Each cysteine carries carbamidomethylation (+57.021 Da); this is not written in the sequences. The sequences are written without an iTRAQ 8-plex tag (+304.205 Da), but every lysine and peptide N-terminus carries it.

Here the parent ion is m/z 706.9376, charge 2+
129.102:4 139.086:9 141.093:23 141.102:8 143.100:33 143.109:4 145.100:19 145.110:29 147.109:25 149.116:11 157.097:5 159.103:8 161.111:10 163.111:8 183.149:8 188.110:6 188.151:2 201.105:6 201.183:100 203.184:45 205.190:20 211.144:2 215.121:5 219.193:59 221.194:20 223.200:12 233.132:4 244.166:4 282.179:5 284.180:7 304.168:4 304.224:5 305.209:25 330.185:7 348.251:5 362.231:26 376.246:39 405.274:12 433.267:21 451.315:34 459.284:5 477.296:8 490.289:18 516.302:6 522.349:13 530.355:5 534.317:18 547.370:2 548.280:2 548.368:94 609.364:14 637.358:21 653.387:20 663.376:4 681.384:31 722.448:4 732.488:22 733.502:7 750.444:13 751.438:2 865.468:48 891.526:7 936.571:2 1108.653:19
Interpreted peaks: 451.32 y1, 522.35 y2, 732.49 y4, 936.57 y6, 376.25 b1, 477.30 b2, 534.32 b3, 681.38 b4, 891.53 b6, 459.28 b2-H2O, 516.30 b3-H2O, 663.38 b4-H2O, 348.25 a1, 653.39 a4, 305.21 intact tag
Candidate peptides: {"ATGFPIAK": "99%"}
PTMs: only the fixed ones; Elemental formula: C52[13C]14H109N15[15N]2O16; Error: -3.0 ppm; Cleavages seen: 6 of 7; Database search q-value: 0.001; Neutral mass: 1411.861 Da

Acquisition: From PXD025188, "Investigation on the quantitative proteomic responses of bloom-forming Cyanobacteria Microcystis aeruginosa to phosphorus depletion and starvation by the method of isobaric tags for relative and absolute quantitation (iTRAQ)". The sample was sourced from Microcystis aeruginosa. The sample: strain: FACHB-905; material: cells; medium: BG-11 with varied phosphorus; time: 7 days; mixed conditions: phosphorus 5.4 mg/L (2 replicates), 0.054 mg/L (3 replicates), 0 mg/L (3 replicates); fraction: SCX fraction 7. Digestion was done with trypsin. MS2 spectra: HCD, acquired on Q Exactive HF.